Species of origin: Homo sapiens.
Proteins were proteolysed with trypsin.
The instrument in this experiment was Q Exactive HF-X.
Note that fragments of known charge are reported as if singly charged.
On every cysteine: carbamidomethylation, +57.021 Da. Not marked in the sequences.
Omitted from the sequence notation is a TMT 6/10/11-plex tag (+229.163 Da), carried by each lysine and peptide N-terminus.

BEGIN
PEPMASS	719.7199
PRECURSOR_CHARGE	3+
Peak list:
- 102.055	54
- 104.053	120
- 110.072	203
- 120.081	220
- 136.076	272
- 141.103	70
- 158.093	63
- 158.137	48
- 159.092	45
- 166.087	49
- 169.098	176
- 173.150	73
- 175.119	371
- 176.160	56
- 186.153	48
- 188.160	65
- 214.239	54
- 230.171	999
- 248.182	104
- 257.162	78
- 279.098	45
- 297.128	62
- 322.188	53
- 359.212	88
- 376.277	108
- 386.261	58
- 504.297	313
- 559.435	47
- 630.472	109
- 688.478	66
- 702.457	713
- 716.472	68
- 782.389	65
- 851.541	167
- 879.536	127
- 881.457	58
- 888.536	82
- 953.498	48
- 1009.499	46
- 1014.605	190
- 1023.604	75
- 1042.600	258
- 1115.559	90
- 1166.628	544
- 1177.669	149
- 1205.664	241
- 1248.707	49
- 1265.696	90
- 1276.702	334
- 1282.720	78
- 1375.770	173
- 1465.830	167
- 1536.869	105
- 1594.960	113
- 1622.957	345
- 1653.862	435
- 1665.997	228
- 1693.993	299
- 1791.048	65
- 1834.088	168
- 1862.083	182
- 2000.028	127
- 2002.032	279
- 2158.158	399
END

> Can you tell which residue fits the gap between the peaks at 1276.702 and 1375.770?
Difference 99.068, in line with valine (V) (residue mass 99.068).

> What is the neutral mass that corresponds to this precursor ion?
2156.138 Da, which is the difference m/z − 1.00728 multiplied by 3.

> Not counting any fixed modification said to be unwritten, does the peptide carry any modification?
No.

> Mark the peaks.
175.12,y1
504.30,y4
782.39,y6
881.46,y7
1115.56,y9
359.21,b1
716.47,b2
879.54,b3
1042.60,b4
1205.66,b5
1276.70,b6
1375.77,b7
1653.86,b9
158.09,y1-17
257.16,y2-17
688.48,a2
851.54,a3
1014.61,a4
1177.67,a5
1248.71,a6
102.06,imm E
104.05,imm M
136.08,imm Y
230.17,whole tag

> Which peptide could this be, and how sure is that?
1) EKYYYAVYDMVVR: 99%

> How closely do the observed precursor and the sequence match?
Computed m/z 719.7200, giving -0.1 ppm error.

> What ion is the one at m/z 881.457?
m/z: 881.457 | Ion: y7 | Description: the last 7 residues (VYDMVVR), charge 1+

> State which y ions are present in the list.
y1, y4, y6, y7 and y9.

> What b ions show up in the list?
b1, b2, b3, b4, b5, b6, b7 and b9.